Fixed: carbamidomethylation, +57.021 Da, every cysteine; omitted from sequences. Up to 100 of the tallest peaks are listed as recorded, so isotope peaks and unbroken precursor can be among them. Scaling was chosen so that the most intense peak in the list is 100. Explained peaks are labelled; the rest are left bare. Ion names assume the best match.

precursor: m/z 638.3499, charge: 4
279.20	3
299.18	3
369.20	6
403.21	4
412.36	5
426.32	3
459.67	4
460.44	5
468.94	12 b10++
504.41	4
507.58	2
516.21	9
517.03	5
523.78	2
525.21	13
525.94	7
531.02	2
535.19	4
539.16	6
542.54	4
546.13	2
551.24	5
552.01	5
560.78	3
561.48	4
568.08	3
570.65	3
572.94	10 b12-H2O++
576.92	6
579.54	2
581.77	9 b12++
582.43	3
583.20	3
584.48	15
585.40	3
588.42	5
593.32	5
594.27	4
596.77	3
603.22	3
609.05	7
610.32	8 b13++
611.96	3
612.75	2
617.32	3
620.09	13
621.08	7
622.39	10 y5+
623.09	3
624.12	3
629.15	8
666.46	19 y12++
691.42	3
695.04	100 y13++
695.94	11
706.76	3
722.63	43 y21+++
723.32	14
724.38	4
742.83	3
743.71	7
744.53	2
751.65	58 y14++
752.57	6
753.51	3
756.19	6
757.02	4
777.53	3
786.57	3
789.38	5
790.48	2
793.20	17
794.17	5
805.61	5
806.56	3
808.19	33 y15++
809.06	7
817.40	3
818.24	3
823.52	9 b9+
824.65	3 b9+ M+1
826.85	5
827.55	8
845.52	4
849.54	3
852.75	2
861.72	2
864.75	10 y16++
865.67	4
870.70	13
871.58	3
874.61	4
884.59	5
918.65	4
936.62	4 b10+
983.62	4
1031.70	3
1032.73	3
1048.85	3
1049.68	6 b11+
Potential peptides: {"QGVTPGLAVILIGDDPASHSYVRGK": "90%"}
Monoisotopic mass: 2549.3602 Da | Error: +4.0 ppm | Explained intensity: 45% | Bond coverage: 7 of 24 | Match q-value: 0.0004 | Protein match: Bifunctional protein FolD (folD, P54382) | Organism: Bacillus subtilis | Observed mass: 2549.370 Da | Order not fixed by the main ion series: Q1-T4, P5-V9, D14-S20, Y21-K25

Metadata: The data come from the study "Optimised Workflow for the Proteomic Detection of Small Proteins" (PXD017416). The sample originates from Bacillus subtilis subsp. subtilis str. 168. The protease here was trypsin. How were the ions fragmented? By CID. Fragment masses are of low resolution, good to about 0.5 m/z.